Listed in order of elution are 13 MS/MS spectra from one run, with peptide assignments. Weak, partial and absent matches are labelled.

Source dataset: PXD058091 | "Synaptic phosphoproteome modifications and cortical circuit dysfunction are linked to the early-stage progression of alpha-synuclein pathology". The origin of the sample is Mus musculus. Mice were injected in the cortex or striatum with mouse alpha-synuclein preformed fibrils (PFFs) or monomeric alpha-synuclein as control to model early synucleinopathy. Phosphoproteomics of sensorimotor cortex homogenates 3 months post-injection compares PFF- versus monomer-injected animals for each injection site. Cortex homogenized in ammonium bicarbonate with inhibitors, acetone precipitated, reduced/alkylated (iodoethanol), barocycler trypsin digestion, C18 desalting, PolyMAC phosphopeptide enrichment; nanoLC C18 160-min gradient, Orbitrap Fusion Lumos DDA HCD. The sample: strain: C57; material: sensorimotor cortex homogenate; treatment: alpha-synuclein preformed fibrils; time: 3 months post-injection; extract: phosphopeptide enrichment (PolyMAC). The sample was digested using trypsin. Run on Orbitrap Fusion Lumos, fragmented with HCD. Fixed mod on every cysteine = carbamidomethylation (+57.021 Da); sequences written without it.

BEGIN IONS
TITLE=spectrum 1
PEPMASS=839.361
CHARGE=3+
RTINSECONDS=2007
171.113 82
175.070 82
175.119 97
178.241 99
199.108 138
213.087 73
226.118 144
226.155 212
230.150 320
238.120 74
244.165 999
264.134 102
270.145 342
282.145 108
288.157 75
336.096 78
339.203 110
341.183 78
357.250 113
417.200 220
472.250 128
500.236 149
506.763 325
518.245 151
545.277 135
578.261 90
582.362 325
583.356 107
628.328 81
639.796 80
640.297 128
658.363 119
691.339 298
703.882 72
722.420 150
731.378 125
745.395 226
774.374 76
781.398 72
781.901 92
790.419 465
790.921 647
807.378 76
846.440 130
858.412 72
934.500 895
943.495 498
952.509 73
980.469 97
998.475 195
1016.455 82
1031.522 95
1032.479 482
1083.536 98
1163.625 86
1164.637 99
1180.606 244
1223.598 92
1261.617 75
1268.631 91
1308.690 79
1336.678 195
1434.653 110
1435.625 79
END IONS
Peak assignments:
y1: 175.119
y5: 545.277
y6: 658.363
y7: 745.395
y8: 846.440
y9: 943.495
y9^2: 472.250
y12^2: 639.796
b4: 341.183
y10-98^2: 506.763
y12-98: 1180.606
y15-98^2: 731.378
Best match: AAPTTSSSSS[Phospho]PPSPAS[Phospho]PTSLNQGAR
Match confidence: 40%
Competing matches: AAPTTS[Phospho]SSSSPPSPAS[Phospho]PTSLNQGAR (prob. 10%); AAPTTSS[Phospho]SSSPPSPAS[Phospho]PTSLNQGAR (prob. 10%); AAPTTSSS[Phospho]SSPPSPAS[Phospho]PTSLNQGAR (prob. 10%)

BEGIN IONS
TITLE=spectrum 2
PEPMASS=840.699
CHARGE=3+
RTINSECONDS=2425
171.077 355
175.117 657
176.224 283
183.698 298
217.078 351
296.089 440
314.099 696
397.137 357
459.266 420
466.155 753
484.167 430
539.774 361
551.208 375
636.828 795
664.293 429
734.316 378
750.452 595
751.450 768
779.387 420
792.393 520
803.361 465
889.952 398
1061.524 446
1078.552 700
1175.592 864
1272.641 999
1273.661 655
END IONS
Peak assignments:
y1: 175.117
y9: 1078.552
y9^2: 539.774
y10: 1175.592
y11: 1272.641
y11^2: 636.828
y6-18: 779.387
y9-17: 1061.524
b3-98: 314.099
Best match: [Acetyl]-SS[Phospho]DTS[Phospho]PAVVTTPPPPSMPHKER
Match confidence: 15%
Competing matches: [Acetyl]-S[Phospho]SDTS[Phospho]PAVVTTPPPPSMPHKER (prob. 15%)

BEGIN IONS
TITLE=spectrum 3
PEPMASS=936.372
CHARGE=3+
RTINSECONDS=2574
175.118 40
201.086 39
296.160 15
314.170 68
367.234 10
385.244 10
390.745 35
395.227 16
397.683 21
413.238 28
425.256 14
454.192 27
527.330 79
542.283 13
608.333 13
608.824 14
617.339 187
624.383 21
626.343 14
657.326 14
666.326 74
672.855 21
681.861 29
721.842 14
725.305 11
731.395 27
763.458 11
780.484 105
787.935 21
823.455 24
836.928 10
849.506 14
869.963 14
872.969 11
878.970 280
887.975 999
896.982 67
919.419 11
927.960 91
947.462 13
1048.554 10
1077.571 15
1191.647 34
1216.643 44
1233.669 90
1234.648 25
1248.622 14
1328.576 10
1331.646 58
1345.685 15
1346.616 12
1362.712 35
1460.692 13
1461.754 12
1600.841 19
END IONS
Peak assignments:
y1: 175.118
b6-98: 725.305
b8-98: 919.419
Best match: [Acetyl]-MDRNPS[Phospho]PPPPTCGSEDEEDLGGGDR
Match confidence: 55%

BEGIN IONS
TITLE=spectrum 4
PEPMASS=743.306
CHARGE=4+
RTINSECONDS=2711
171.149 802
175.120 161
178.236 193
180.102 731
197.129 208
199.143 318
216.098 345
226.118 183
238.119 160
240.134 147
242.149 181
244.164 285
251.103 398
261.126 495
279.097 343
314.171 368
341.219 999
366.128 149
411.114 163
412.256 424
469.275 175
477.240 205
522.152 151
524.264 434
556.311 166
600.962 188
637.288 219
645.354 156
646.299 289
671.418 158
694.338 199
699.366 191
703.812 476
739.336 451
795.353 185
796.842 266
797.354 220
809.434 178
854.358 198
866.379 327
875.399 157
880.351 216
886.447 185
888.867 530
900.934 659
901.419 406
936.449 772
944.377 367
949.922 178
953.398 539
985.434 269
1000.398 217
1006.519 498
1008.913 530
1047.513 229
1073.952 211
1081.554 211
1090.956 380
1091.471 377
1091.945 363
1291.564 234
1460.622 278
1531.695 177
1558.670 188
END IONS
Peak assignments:
y4: 412.256
y5: 469.275
y6: 556.311
y10: 1047.513
y10^2: 524.264
y12^2: 646.299
y13^2: 703.812
y14^2: 739.336
y15^2: 796.842
y16^2: 854.358
b2: 199.143
b3: 314.171
b4: 477.240
y8-18: 809.434
y12-18^2: 637.288
y14-17: 1460.622
y17-98^2: 888.867
y18-98^2: 953.398
y20-98^2: 1090.956
a2: 171.149
int DYS: 366.128
Best match: VVDYSQFQES[Phospho]DDADEDYGRDSGPPAK
Match confidence: 99%
Bonds covered: 12 of 25
Order taken from the database: S5-S10, E15-D16, Y17-D20, P23-K26

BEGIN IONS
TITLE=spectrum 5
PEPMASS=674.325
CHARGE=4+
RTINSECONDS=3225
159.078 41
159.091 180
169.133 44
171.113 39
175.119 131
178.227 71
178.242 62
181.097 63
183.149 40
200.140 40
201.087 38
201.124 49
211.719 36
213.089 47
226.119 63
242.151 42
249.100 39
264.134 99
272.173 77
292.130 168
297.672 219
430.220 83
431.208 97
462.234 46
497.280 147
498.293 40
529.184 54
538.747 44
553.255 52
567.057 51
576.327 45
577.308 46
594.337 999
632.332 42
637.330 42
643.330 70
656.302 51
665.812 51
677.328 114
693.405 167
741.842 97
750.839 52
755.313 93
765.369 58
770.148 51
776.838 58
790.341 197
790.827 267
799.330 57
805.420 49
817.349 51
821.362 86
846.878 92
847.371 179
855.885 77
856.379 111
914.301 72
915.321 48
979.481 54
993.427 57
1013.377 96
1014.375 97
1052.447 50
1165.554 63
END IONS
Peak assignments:
y1: 175.119
y2: 272.173
y4: 497.280
y5: 594.337
y5^2: 297.672
y6: 693.405
b15^2: 799.330
b16^2: 855.885
y5-17: 577.308
b2-17: 249.100
b4-17: 529.184
b14-17^2: 755.313
b15-18^2: 790.341
b15-17^2: 790.827
b16-18^2: 846.878
b16-17^2: 847.371
int GT: 159.078
int LG: 171.113
int PQ: 226.119
int GAL: 242.151
int YQ-28: 264.134
int YQ: 292.130
b16^2 iso1: 856.379
Best match: QHS[Phospho]LPSSEHLGTDGALYQVPPQPR
Match confidence: 60%
Competing matches: QHSLPS[Phospho]SEHLGTDGALYQVPPQPR (prob. 10%); QHSLPSS[Phospho]EHLGTDGALYQVPPQPR (prob. 5%); QHSLPSSEHLGT[Phospho]DGALYQVPPQPR (prob. 5%)

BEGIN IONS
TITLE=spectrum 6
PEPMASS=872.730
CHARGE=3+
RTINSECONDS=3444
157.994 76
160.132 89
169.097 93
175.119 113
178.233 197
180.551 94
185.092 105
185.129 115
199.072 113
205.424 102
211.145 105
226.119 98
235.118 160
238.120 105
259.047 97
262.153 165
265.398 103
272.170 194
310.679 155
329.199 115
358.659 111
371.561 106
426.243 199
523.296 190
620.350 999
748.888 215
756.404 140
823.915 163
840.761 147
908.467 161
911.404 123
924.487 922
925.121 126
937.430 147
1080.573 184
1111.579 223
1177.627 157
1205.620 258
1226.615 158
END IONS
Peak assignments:
y1: 175.119
y3: 329.199
y4: 426.243
y5: 523.296
y5^2: 262.153
y6: 620.350
y6^2: 310.679
y17^2: 911.404
b2: 185.129
Best match: LAASYSSDSENQGSYS[Phospho]GVIPPPPGR
Match confidence: 35%
Competing matches: LAASYSSDSENQGS[Phospho]YSGVIPPPPGR (prob. 15%); LAASYSSDSENQGSY[Phospho]SGVIPPPPGR (prob. 15%); LAAS[Phospho]YSSDSENQGSYSGVIPPPPGR (prob. 5%)

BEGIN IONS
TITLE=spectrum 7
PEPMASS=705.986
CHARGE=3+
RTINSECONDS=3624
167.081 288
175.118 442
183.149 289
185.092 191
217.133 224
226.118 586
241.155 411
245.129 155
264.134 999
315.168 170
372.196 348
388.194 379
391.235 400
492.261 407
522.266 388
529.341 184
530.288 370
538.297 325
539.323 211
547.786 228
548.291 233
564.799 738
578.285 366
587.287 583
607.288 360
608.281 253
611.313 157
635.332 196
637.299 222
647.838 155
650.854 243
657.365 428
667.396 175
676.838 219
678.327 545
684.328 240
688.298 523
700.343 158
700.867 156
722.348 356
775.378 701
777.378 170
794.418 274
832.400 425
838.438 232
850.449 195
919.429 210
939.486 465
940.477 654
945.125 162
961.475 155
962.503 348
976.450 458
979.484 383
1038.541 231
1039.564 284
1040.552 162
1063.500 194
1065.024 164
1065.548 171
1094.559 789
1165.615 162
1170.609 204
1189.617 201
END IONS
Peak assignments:
y1: 175.118
y4: 492.261
y5: 607.288
y6: 678.327
y7: 775.378
y7^2: 388.194
y8: 832.400
y9: 919.429
y10: 976.450
y11: 1063.500
b4: 315.168
b7-18: 538.297
int GPA: 226.118
Best match: SGLGLGAASAS[Phospho]TSGSGPADSVMR
Match confidence: 35%
Competing matches: SGLGLGAAS[Phospho]ASTSGSGPADSVMR (prob. 35%); SGLGLGAASAST[Phospho]SGSGPADSVMR (prob. 10%); SGLGLGAASASTS[Phospho]GSGPADSVMR (prob. 5%)

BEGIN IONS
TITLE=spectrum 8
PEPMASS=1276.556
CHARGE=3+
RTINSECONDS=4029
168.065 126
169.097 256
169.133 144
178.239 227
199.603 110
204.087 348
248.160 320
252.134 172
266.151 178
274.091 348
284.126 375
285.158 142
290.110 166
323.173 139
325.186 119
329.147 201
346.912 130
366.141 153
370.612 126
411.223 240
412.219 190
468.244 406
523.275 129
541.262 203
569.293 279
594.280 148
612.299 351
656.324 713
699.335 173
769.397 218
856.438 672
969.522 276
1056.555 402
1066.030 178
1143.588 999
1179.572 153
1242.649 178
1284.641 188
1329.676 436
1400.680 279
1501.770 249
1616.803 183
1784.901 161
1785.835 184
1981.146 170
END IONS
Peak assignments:
y2: 248.160
y3: 411.223
y4: 468.244
y5: 569.293
y6: 656.324
y8: 856.438
y9: 969.522
y10: 1056.555
y11: 1143.588
y12: 1242.649
y13: 1329.676
y15: 1501.770
y16: 1616.803
y18: 1784.901
b4: 412.219
b5: 541.262
b6: 612.299
b7: 699.335
b3-18: 266.151
b6-18: 594.280
int PA: 169.097
int DPA: 284.126
int PVQ: 325.186
int QEA: 329.147
Best match: SPVQEASSATDTDTNS[Phospho]QEDPADTASVSSLSLSTGYTK
Match confidence: 30%
Competing matches: SPVQEASSAT[Phospho]DTDTNSQEDPADTASVSSLSLSTGYTK (prob. 20%); SPVQEASSATDT[Phospho]DTNSQEDPADTASVSSLSLSTGYTK (prob. 15%); SPVQEASSATDTDT[Phospho]NSQEDPADTASVSSLSLSTGYTK (prob. 15%)

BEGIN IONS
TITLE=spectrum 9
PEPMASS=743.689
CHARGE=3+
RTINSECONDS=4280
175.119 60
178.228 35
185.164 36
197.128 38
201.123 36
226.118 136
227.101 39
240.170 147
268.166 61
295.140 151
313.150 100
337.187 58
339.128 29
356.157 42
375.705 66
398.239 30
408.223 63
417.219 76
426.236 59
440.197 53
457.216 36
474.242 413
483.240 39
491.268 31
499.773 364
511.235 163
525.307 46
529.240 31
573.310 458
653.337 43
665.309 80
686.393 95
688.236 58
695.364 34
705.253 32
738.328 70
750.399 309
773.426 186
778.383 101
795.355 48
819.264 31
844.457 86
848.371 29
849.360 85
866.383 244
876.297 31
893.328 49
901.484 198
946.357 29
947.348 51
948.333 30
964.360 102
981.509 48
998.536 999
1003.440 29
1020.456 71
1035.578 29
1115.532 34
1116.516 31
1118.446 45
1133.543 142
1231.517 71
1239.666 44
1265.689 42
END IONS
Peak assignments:
y1: 175.119
y5: 417.219
y6: 474.242
y7: 573.310
y8: 686.393
y9: 773.426
y10: 844.457
y11: 901.484
y12: 998.536
y12^2: 499.773
y15: 1265.689
b7: 705.253
b9: 893.328
b10: 964.360
b13: 1231.517
y6-17: 457.216
y12-17: 981.509
b4-98: 356.157
b7-17: 688.236
b8-98: 738.328
b9-17: 876.297
b10-98: 866.383
b10-18: 946.357
b12-98: 1020.456
b13-98: 1133.543
int SI: 201.123
int GAP: 226.118
int PGI: 268.166
int PGAS: 313.150
int PGASI: 426.236
int PPGMG: 440.197
int PPGMGA: 511.235
int PGASIV: 525.307
Best match: QSGT[Phospho]PPGMGAPGIPGASIVGGAGGR
Match confidence: 80%
Competing matches: QS[Phospho]GTPPGMGAPGIPGASIVGGAGGR (prob. 15%)

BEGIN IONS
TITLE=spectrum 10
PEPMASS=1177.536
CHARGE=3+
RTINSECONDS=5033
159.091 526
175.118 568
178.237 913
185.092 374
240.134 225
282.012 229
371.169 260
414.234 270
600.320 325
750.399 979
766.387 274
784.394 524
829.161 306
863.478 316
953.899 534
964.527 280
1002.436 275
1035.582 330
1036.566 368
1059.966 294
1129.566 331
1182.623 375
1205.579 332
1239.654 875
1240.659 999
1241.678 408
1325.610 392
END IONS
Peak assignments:
y1: 175.118
y6: 750.399
y7: 863.478
y8: 964.527
y10: 1182.623
y11: 1239.654
b2: 185.092
b3: 371.169
b7: 784.394
b7-18: 766.387
int GKLD: 414.234
imm. W: 159.091
y11 iso1: 1240.659
Best match: SPWGKLDPYDS[Phospho]SEDDKEYVGFATLPNQVHR
Match confidence: 40%
Competing matches: SPWGKLDPYDSS[Phospho]EDDKEYVGFATLPNQVHR (prob. 35%); SPWGKLDPY[Phospho]DSSEDDKEYVGFATLPNQVHR (prob. 5%)

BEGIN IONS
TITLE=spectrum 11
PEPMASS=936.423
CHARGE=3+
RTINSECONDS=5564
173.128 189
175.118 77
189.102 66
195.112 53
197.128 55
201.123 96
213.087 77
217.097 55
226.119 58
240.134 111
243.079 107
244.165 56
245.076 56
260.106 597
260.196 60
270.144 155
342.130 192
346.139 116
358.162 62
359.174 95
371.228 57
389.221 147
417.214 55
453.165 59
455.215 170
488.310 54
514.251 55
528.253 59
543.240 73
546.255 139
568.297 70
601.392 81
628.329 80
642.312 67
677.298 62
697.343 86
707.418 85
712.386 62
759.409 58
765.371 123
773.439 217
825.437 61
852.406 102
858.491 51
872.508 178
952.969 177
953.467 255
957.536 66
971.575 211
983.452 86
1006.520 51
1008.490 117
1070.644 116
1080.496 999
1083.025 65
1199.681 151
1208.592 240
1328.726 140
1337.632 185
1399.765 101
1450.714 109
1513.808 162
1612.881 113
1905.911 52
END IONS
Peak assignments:
y1: 175.118
y6: 765.371
y7: 852.406
y8: 983.452
y9: 1080.496
y10: 1208.592
y11: 1337.632
y12: 1450.714
y16^2: 952.969
b2: 201.123
y17-17^2: 1008.490
b3-98: 270.144
b4-98: 417.214
b5-98: 546.255
b6-98: 677.298
a2: 173.128
int PDE: 342.130
int DEL: 358.162
int LEK: 371.228
int PDEL: 455.215
int PDELL: 568.297
int PDELLE: 697.343
y16^2 iso1: 953.467
Best match: SLS[Phospho]FEMQPDELLEKPMSPMQYAR
Match confidence: 90%
Competing matches: S[Phospho]LSFEMQPDELLEKPMSPMQYAR (prob. 10%)
Bonds covered: 10 of 22
Order taken from the database: S1-L2, S3-Q7, P8-L11, P18-A22
Further peaks fit a co-eluting peptide: MQVNAEEVVVGDLVEIK, charge 2, m/z 936.49; its peaks: b2 260.106, y2 260.196, b3 359.174, y4 488.310, y5 601.392, y7 773.439, y8 872.508, y9 971.575, y10 1070.644, y11 1199.681, y12 1328.726, y13 1399.765, y14 1513.808, y15 1612.881

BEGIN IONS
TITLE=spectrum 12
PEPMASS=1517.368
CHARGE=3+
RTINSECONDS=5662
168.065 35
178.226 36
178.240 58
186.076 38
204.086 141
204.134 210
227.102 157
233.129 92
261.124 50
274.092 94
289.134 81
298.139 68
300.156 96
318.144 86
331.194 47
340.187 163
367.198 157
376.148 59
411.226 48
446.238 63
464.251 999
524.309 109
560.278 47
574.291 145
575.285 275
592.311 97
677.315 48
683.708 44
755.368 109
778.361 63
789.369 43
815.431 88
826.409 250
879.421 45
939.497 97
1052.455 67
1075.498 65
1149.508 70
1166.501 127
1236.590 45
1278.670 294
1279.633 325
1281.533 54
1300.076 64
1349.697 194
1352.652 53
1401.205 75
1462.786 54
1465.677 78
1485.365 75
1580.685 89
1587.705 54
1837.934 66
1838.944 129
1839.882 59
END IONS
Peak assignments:
y2: 204.134
y3: 367.198
y4: 464.251
y5: 592.311
y6: 755.368
y7: 826.409
y8: 939.497
y11: 1278.670
y12: 1349.697
y13: 1462.786
y16: 1837.934
b3: 300.156
b9: 1052.455
b10: 1166.501
b12: 1465.677
b13: 1580.685
y4-18: 446.238
y5-17: 575.285
b19-18^2: 1075.498
b28-98^2: 1587.705
int PE: 227.102
int PY-28: 233.129
int PY: 261.124
int CK: 289.134
int APE: 298.139
int PYG: 318.144
int PEI: 340.187
int PDY: 376.148
int IAPE: 411.226
int PEIIA: 524.309
y16 iso1: 1838.944
Best match: IADFGMCKENIWDGVTTKTFCGT[Phospho]PDYIAPEIIAYQPYGK
Match confidence: 40%
Competing matches: IADFGMCKENIWDGVTTKT[Phospho]FCGTPDYIAPEIIAYQPYGK (prob. 15%); IADFGMCKENIWDGVT[Phospho]TKTFCGTPDYIAPEIIAYQPYGK (prob. 15%); IADFGMCKENIWDGVTT[Phospho]KTFCGTPDYIAPEIIAYQPYGK (prob. 15%)

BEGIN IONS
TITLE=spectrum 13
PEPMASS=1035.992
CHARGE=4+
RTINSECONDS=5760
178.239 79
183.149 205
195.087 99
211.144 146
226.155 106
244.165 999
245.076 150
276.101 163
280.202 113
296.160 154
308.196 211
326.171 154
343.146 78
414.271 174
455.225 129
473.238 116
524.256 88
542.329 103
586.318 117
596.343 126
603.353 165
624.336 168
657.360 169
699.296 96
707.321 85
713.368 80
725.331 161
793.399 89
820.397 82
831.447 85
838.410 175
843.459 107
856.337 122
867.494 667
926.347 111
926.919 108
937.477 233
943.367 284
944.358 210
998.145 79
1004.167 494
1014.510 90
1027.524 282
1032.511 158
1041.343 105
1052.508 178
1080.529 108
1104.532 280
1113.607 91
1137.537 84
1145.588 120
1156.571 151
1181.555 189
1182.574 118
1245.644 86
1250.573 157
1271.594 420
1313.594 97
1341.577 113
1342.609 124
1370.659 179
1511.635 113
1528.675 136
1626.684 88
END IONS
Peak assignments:
y2: 244.165
y4: 414.271
y5: 542.329
y6: 657.360
y8: 867.494
y9: 1027.524
y10: 1156.571
y11: 1271.594
y12: 1370.659
y20^2: 1104.532
b5: 473.238
b6: 586.318
b9: 843.459
b14: 1511.635
y2-18: 226.155
b5-18: 455.225
b15-98: 1528.675
int PPT: 296.160
int PPL: 308.196
int PLD: 326.171
int PMN: 343.146
int PPTPM: 524.256
int PPLPPT: 603.353
int PLDQGL: 624.336
Best match: ASNSLISGLS[Phospho]QDEEDPPLPPTPMNSLVDECPLDQGLPK
Match confidence: 85%
Bonds covered: 14 of 37
Order taken from the database: A1-L5, S7-L9, S10-E14, D15-L18, P19-L26, P31-L32, G35-L36, P37-K38